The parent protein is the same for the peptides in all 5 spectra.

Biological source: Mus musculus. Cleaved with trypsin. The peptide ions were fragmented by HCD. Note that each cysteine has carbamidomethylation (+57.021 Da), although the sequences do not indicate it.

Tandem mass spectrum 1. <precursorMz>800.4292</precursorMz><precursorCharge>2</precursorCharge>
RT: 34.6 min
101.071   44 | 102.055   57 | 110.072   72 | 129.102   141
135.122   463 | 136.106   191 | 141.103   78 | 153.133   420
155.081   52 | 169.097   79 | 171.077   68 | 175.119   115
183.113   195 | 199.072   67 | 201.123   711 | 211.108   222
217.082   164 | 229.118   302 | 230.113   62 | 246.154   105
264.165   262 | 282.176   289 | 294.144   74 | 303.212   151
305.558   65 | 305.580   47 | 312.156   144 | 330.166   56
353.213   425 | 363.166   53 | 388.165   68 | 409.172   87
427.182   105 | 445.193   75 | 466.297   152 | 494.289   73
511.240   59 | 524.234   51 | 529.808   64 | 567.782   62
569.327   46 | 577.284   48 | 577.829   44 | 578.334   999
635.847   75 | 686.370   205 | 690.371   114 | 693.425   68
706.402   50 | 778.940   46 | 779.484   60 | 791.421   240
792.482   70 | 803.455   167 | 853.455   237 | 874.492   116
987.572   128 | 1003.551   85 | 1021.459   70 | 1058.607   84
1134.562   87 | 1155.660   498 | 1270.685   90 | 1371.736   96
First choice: EVTDPAK[Label:13C(6)]CNLLAEK[Label:13C(6)] - 99%
Assigned peaks:
101.071   44 none | 102.055   57 a1+ | 110.072   72 none | 129.102   141 none
135.122   463 y1-H2O+ | 136.106   191 y1-NH3+ | 141.103   78 int(PA-CO) | 153.133   420 y1+
155.081   52 none | 169.097   79 int(PA) | 171.077   68 none | 175.119   115 none
183.113   195 none | 199.072   67 int(TD-H2O) | 201.123   711 a2+ | 211.108   222 b2-H2O+
217.082   164 int(TD) | 229.118   302 b2+ | 230.113   62 none | 246.154   105 none
264.165   262 y2-H2O+ | 282.176   289 y2+ | 294.144   74 none | 303.212   151 int(PAK[Label:13C(6)])
305.558   65 none | 305.580   47 none | 312.156   144 b3-H2O+ | 330.166   56 b3+
353.213   425 y3+ | 363.166   53 none | 388.165   68 int(CNL) | 409.172   87 none
427.182   105 b4-H2O+ | 445.193   75 b4+ | 466.297   152 y4+ | 494.289   73 y8++
511.240   59 b9++ | 524.234   51 b5-H2O+ | 529.808   64 y9++ | 567.782   62 b10++
569.327   46 y10-H2O++ | 577.284   48 int(PAK[Label:13C(6)]CN) | 577.829   44 none | 578.334   999 y10++
635.847   75 y11++ | 686.370   205 y12++ | 690.371   114 int(PAK[Label:13C(6)]CNL) | 693.425   68 y6+
706.402   50 none | 778.940   46 none | 779.484   60 none | 791.421   240 precursor-H2O++
792.482   70 none | 803.455   167 none | 853.455   237 y7+ | 874.492   116 none
987.572   128 y8+ | 1003.551   85 none | 1021.459   70 none | 1058.607   84 y9+
1134.562   87 b10+ | 1155.660   498 y10+ | 1270.685   90 y11+ | 1371.736   96 y12+

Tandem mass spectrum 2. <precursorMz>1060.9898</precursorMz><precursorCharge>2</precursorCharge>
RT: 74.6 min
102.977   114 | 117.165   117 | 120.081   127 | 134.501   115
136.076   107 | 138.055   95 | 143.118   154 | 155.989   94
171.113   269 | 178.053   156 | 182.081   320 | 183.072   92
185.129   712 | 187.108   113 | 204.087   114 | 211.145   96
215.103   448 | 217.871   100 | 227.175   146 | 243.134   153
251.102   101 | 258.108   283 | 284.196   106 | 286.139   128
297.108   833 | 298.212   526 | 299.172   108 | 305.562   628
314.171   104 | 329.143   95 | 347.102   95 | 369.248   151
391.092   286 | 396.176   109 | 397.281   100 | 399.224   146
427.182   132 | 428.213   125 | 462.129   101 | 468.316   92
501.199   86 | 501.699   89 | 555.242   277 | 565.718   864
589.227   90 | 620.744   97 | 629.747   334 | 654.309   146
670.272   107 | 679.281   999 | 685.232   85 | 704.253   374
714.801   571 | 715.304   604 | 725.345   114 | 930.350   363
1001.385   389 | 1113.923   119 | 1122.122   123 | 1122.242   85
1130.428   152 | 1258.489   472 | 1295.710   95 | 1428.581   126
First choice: ELACDDPEAEQVALLAVDY - 98%
Assigned peaks:
102.977   114 none | 117.165   117 none | 120.081   127 none | 134.501   115 none
136.076   107 imm. Y | 138.055   95 none | 143.118   154 none | 155.989   94 none
171.113   269 none | 178.053   156 none | 182.081   320 y1+ | 183.072   92 none
185.129   712 none | 187.108   113 none | 204.087   114 none | 211.145   96 none
215.103   448 none | 217.871   100 none | 227.175   146 none | 243.134   153 b2+
251.102   101 none | 258.108   283 none | 284.196   106 int(VAL) | 286.139   128 int(AVD)
297.108   833 y2+ | 298.212   526 int(ALL) | 299.172   108 int(QVA) | 305.562   628 none
314.171   104 b3+ | 329.143   95 int(AEQ) | 347.102   95 int(ACD) | 369.248   151 int(ALLA)
391.092   286 int(CDD) | 396.176   109 y3+ | 397.281   100 int(VALL) | 399.224   146 int(LAVD)
427.182   132 int(PEAE) | 428.213   125 int(AEQV) | 462.129   101 int(ACDD) | 468.316   92 none
501.199   86 none | 501.699   89 none | 555.242   277 int(PEAEQ) | 565.718   864 none
589.227   90 b5+ | 620.744   97 none | 629.747   334 none | 654.309   146 int(PEAEQV)
670.272   107 none | 679.281   999 none | 685.232   85 none | 704.253   374 b6+
714.801   571 none | 715.304   604 none | 725.345   114 none | 930.350   363 b8+
1001.385   389 b9+ | 1113.923   119 none | 1122.122   123 none | 1122.242   85 none
1130.428   152 b10+ | 1258.489   472 b11+ | 1295.710   95 none | 1428.581   126 b13+

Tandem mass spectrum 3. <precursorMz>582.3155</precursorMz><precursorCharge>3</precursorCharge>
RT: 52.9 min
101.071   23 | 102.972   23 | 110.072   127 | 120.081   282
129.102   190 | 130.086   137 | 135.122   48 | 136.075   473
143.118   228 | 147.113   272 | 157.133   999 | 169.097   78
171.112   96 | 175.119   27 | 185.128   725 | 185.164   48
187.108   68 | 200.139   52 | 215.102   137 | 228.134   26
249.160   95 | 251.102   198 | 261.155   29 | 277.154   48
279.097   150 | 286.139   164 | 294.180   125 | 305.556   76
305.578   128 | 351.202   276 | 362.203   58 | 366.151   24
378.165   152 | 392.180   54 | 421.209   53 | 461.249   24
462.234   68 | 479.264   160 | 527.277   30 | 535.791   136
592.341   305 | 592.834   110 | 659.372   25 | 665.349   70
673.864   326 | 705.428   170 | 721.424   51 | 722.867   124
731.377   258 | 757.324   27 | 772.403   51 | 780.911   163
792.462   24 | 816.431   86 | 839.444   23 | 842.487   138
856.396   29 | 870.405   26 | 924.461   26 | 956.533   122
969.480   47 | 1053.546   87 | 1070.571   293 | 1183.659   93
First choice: LAVDYLNNHLLQGFK - 99%
Assigned peaks:
101.071   23 imm. Q | 102.972   23 none | 110.072   127 imm. H | 120.081   282 imm. F
129.102   190 y1-H2O+ | 130.086   137 y1-NH3+ | 135.122   48 none | 136.075   473 imm. Y
143.118   228 int(AV-CO) | 147.113   272 y1+ | 157.133   999 a2+ | 169.097   78 none
171.112   96 int(AV) | 175.119   27 none | 185.128   725 b2+ | 185.164   48 none
187.108   68 int(VD-CO) | 200.139   52 int(LN-CO) | 215.102   137 int(VD) | 228.134   26 int(LN)
249.160   95 none | 251.102   198 int(DY-CO) | 261.155   29 none | 277.154   48 y2-NH3+
279.097   150 int(DY) | 286.139   164 int(AVD) | 294.180   125 y2+ | 305.556   76 none
305.578   128 none | 351.202   276 y3+ | 362.203   58 none | 366.151   24 int(NNH)
378.165   152 int(VDY) | 392.180   54 int(DYL) | 421.209   53 none | 461.249   24 y4-H2O+
462.234   68 y4-NH3+ | 479.264   160 y4+ | 527.277   30 y9-NH3++ | 535.791   136 y9++
592.341   305 y5+ | 592.834   110 none | 659.372   25 none | 665.349   70 y11-NH3++
673.864   326 y11++ | 705.428   170 y6+ | 721.424   51 none | 722.867   124 y12-NH3++
731.377   258 y12++ | 757.324   27 none | 772.403   51 none | 780.911   163 y13++
792.462   24 none | 816.431   86 y14++ | 839.444   23 none | 842.487   138 y7+
856.396   29 none | 870.405   26 none | 924.461   26 none | 956.533   122 y8+
969.480   47 none | 1053.546   87 y9-NH3+ | 1070.571   293 y9+ | 1183.659   93 y10+

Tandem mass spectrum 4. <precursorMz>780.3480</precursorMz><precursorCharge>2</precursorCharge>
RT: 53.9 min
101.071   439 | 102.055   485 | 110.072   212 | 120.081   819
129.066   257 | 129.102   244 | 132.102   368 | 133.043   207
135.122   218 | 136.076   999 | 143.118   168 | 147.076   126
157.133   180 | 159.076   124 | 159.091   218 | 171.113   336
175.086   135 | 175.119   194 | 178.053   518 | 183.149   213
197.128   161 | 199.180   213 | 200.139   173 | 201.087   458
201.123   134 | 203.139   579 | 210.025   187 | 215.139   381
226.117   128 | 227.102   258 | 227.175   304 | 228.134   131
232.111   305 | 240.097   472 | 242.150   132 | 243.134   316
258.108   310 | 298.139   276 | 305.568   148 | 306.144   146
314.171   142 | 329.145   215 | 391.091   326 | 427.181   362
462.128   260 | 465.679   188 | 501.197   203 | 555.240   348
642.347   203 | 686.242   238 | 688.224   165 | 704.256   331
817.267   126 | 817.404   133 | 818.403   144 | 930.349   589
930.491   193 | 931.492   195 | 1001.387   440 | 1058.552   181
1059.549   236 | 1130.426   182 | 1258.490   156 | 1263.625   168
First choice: ELACDDPEAEQVAL - 99%
Assigned peaks:
101.071   439 imm. Q | 102.055   485 a1+ | 110.072   212 none | 120.081   819 none
129.066   257 none | 129.102   244 none | 132.102   368 y1+ | 133.043   207 imm. C(cam)
135.122   218 none | 136.076   999 none | 143.118   168 none | 147.076   126 none
157.133   180 none | 159.076   124 none | 159.091   218 none | 171.113   336 none
175.086   135 none | 175.119   194 none | 178.053   518 none | 183.149   213 none
197.128   161 none | 199.180   213 none | 200.139   173 none | 201.087   458 none
201.123   134 none | 203.139   579 y2+ | 210.025   187 none | 215.139   381 a2+
226.117   128 none | 227.102   258 none | 227.175   304 none | 228.134   131 none
232.111   305 none | 240.097   472 none | 242.150   132 none | 243.134   316 b2+
258.108   310 none | 298.139   276 int(PEA) | 305.568   148 none | 306.144   146 none
314.171   142 b3+ | 329.145   215 int(AEQ) | 391.091   326 int(CDD) | 427.181   362 int(PEAE)
462.128   260 int(ACDD) | 465.679   188 none | 501.197   203 none | 555.240   348 int(PEAEQ)
642.347   203 none | 686.242   238 b6-H2O+ | 688.224   165 none | 704.256   331 b6+
817.267   126 none | 817.404   133 none | 818.403   144 none | 930.349   589 b8+
930.491   193 none | 931.492   195 none | 1001.387   440 b9+ | 1058.552   181 none
1059.549   236 none | 1130.426   182 b10+ | 1258.490   156 b11+ | 1263.625   168 none

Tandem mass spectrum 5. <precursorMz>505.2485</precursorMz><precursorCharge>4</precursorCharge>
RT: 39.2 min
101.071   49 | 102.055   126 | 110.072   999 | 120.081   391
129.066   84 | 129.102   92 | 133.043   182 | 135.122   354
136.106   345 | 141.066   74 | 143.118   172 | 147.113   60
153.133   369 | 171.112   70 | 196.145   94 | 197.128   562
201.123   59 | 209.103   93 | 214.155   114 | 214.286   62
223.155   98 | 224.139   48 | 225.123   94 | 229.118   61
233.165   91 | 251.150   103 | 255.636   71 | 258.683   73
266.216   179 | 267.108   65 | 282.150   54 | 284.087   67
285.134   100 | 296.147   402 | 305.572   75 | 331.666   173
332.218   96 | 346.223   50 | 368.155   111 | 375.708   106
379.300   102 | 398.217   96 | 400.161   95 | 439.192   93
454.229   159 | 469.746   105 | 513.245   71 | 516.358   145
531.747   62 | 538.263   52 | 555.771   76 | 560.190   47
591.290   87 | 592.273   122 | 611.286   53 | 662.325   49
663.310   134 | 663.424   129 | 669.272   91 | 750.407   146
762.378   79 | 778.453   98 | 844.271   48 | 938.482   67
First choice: QLTEHAVEGDCDFHILK[Label:13C(6)] - 99%
Assigned peaks:
101.071   49 a1+ | 102.055   126 imm. E | 110.072   999 imm. H | 120.081   391 imm. F
129.066   84 none | 129.102   92 none | 133.043   182 imm. C(cam) | 135.122   354 y1-H2O+
136.106   345 y1-NH3+ | 141.066   74 none | 143.118   172 int(AV-CO) | 147.113   60 none
153.133   369 y1+ | 171.112   70 int(AV) | 196.145   94 none | 197.128   562 none
201.123   59 int(VE-CO) | 209.103   93 int(HA) | 214.155   114 a2+ | 214.286   62 none
223.155   98 int(HI-CO) | 224.139   48 b2-H2O+ | 225.123   94 b2-NH3+ | 229.118   61 int(VE)
233.165   91 none | 251.150   103 int(HI) | 255.636   71 none | 258.683   73 y4++
266.216   179 y2+ | 267.108   65 int(EH) | 282.150   54 none | 284.087   67 none
285.134   100 int(FH) | 296.147   402 b5-H2O++ | 305.572   75 none | 331.666   173 b6-H2O++
332.218   96 y5++ | 346.223   50 none | 368.155   111 int(TEH) | 375.708   106 none
379.300   102 y3+ | 398.217   96 int(FHI) | 400.161   95 int(DFH) | 439.192   93 int(TEHA)
454.229   159 b4-H2O+ | 469.746   105 y7++ | 513.245   71 int(DFHI) | 516.358   145 y4+
531.747   62 b10-H2O++ | 538.263   52 none | 555.771   76 y9++ | 560.190   47 int(CDFH)
591.290   87 b5-H2O+ | 592.273   122 b5-NH3+ | 611.286   53 y10-H2O++ | 662.325   49 b6-H2O+
663.310   134 b6-NH3+ | 663.424   129 y5+ | 669.272   91 b12-H2O++ | 750.407   146 none
762.378   79 b7-NH3+ | 778.453   98 y6+ | 844.271   48 none | 938.482   67 y7+

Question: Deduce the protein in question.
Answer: Alpha-2-HS-glycoprotein (Ahsg, P29699).

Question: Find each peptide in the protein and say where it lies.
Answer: ELACDDPEAEQVAL (29-42), ELACDDPEAEQVALLAVDY (29-47), LAVDYLNNHLLQGFK (43-57), QLTEHAVEGDCDFHILK (104-120), EVTDPAKCNLLAEK (212-225).

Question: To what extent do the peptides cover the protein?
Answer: That is 60 of 345 residues, so 17%.